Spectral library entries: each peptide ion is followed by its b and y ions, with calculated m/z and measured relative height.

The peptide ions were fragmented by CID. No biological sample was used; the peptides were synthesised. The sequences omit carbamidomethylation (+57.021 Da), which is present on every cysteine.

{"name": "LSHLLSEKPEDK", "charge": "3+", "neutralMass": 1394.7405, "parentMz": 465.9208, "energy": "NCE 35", "peaks": {"147.1128": [7, "y1"], "201.1234": [9, "b2"], "226.1368": [5, "b4++"], "244.6212": [7, "y4++"], "262.1397": [41, "y2"], "308.6687": [3, "y5++"], "338.1823": [11, "b3"], "373.1900": [2, "y6++"], "416.7060": [8, "y7++"], "451.2664": [10, "b4"], "454.7636": [48, "b8++"], "473.2480": [6, "y8++"], "488.2351": [31, "y4"], "529.7900": [20, "y9++"], "564.3504": [10, "b5"], "567.8113": [59, "b10++"], "598.3195": [100, "y10++"], "616.3301": [10, "y5"], "625.3248": [30, "b11++"], "641.8355": [65, "y11++"], "651.3824": [2, "b6"], "745.3727": [5, "y6"], "780.4250": [11, "b7"], "832.4047": [3, "y7"], "908.5200": [2, "b8"], "945.4888": [3, "y8"]}}

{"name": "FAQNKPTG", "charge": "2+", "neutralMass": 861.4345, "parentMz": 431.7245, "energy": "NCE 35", "peaks": {"177.0870": [5, "y2"], "219.1128": [62, "b2"], "274.1397": [21, "y3"], "322.6718": [58, "y6++"], "343.6847": [3, "b6++"], "347.1714": [24, "b3"], "358.1903": [10, "y7++"], "394.2085": [32, "b7++"], "402.2347": [13, "y4"], "461.2143": [11, "b4"], "516.2776": [68, "y5"], "589.3093": [12, "b5"], "644.3362": [100, "y6"], "686.3621": [6, "b6"], "715.3734": [18, "y7"]}}

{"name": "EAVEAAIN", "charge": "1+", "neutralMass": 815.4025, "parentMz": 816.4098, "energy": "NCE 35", "peaks": {"300.1554": [2, "b3"], "388.2191": [2, "y4"], "429.1980": [1, "b4"], "500.2351": [5, "b5"], "517.2617": [4, "y5"], "571.2722": [40, "b6"], "616.3301": [2, "y6"], "684.3563": [100, "b7"]}}

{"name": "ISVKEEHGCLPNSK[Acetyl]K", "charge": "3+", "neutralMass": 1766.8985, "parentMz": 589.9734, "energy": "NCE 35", "peaks": {"201.1234": [6, "b2"], "259.6503": [1, "y4++"], "308.1767": [9, "y5++"], "317.2183": [4, "y2"], "364.7187": [1, "y6++"], "404.2504": [5, "y3"], "412.2191": [15, "b7++"], "428.2867": [5, "b4"], "440.7298": [8, "b8++"], "444.7340": [2, "y7++"], "473.2448": [6, "y8++"], "518.2933": [12, "y4"], "520.7451": [29, "b9++"], "541.7742": [14, "y9++"], "557.3293": [27, "b5"], "577.2872": [42, "b10++"], "606.2955": [16, "y10++"], "615.3461": [100, "y5"], "625.8135": [2, "b11++"], "670.8168": [17, "y11++"], "682.8350": [4, "b12++"], "686.3719": [4, "b6"], "726.3510": [12, "b13++"], "728.4301": [19, "y6"], "734.8643": [55, "y12++"], "784.3985": [60, "y13++"], "811.4037": [10, "b14++"], "823.4308": [13, "b7"], "827.9145": [58, "y14++"], "880.4523": [2, "b8"], "888.4608": [9, "y7"], "945.4822": [26, "y8"], "1040.4829": [7, "b9"], "1082.5411": [1, "y9"], "1153.5670": [6, "b10"]}}